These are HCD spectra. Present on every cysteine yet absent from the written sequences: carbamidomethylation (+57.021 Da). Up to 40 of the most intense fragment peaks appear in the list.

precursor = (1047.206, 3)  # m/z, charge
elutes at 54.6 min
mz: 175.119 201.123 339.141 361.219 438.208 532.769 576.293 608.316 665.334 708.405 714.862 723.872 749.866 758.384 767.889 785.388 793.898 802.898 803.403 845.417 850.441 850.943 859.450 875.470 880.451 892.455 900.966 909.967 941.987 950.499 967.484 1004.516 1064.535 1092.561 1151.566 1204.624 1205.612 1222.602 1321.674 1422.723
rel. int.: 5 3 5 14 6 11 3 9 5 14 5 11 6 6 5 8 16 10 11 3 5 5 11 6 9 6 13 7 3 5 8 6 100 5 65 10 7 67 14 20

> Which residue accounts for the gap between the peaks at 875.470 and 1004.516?
Observed 129.046, residue mass 129.043, matched to glutamate (E).

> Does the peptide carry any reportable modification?
None to report.

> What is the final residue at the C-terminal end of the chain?
The residue is arginine (R).

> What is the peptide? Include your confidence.
SNHVGLGPIESIGNASAITVASPSGDYAISVR, probability 0.99

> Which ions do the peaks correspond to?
{"y1": 175.119, "y3": 361.219, "y6": 708.405, "y8": 880.451, "y9": 967.484, "y10": 1064.535, "y10(2+)": 532.769, "y11": 1151.566, "y11(2+)": 576.293, "y12": 1222.602, "y13": 1321.674, "y14": 1422.723, "b3": 339.141, "b4": 438.208, "b6": 608.316, "b7": 665.334, "b9": 875.470, "b10": 1004.516, "b12": 1204.624, "b15(2+)": 723.872, "b17(2+)": 802.898, "b18(2+)": 859.450, "b19(2+)": 909.967, "b15-18(2+)": 714.862, "b16-18(2+)": 758.384, "b17-18(2+)": 793.898, "b18-18(2+)": 850.441, "b18-17(2+)": 850.943, "b19-18(2+)": 900.966, "b20-18(2+)": 950.499, "int. SI": 201.123, "b17(2+) M+1": 803.403}

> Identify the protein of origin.
Mediator of RNA polymerase II transcription subunit 17 (MED17, Q9NVC6), residues 552 to 583.

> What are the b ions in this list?
b3, b4, b6, b7, b9, b10, b12, b15, b17, b18 and b19.